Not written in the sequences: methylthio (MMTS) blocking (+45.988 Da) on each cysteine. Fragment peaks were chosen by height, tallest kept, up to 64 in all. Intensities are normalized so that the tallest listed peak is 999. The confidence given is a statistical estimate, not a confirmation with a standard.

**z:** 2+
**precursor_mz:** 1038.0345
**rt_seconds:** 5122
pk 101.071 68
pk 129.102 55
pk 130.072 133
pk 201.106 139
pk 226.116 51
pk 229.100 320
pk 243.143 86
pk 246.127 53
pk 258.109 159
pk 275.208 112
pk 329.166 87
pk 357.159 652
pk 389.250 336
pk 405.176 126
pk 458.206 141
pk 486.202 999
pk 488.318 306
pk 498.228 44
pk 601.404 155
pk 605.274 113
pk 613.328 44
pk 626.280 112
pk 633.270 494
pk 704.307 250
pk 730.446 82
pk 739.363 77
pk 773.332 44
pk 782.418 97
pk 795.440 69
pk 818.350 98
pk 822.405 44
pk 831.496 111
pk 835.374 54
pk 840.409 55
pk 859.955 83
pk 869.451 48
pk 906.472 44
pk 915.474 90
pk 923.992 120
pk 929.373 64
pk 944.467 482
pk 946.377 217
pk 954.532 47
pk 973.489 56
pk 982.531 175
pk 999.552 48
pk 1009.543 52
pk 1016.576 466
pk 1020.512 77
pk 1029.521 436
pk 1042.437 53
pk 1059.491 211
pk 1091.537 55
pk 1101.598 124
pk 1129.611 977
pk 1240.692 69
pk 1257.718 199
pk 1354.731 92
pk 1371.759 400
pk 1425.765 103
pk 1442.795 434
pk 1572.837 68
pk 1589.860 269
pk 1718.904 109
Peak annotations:
- 275.21: y2
- 389.25: y3
- 488.32: y4
- 601.40: y5
- 730.45: y6
- 831.50: y7
- 1016.58: y9
- 1257.72: y11
- 1371.76: y12
- 1442.80: y13
- 1589.86: y14
- 795.44: y14 2+
- 1718.90: y15
- 859.96: y15 2+
- 923.99: y16 2+
- 229.10: b2
- 357.16: b3
- 486.20: b4
- 633.27: b5
- 704.31: b6
- 818.35: b7
- 1059.49: b9
- 129.10: y1-H2O
- 999.55: y9-NH3
- 1240.69: y11-NH3
- 1354.73: y12-NH3
- 1425.77: y13-NH3
- 1572.84: y14-NH3
- 915.47: y16-NH3 2+
- 201.11: a2
- 329.17: a3
- 458.21: a4
- 605.27: a5
- 1029.52: prec-NH3 2+
- 258.11: int QE
- 405.18: int QEF
- 101.07: Imm-Q
Sequence: (+26)-MAQEFANQLANTEIVNKK, 0.90
PTMs: an acetaldehyde adduct on the N-terminus; Calculated monoisotopic mass: 2074.0517 Da; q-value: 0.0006; Order not fixed by the main ion series: M1-A2, Q8-L9, A10-N11

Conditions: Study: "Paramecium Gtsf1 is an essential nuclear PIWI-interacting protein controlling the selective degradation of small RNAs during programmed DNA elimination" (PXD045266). The analysed material came from Paramecium triaurelia. Digestion was done with trypsin. The spectra were recorded on LTQ Orbitrap Elite.